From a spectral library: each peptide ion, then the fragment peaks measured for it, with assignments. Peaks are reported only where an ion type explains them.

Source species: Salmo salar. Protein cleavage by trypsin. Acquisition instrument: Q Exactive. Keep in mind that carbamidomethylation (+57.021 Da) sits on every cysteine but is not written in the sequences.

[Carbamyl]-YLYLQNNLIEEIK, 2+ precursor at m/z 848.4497
| 179.082 | 41 | [a1]
| 207.076 | 72 | [b1]
| 320.160 | 100 | [b2]
| 342.176 | 10 | [internal NNL]
| 371.228 | 6 | [y3-18]
| 483.222 | 25 | [b3]
| 518.280 | 28 | [y4]
| 858.488 | 8 | [y7]
| 972.527 | 20 | [y8]
| 1083.563 | 9 | [y9-17]
| 1100.580 | 11 | [y9]
| 1213.674 | 27 | [y10]
Match confidence: 0.90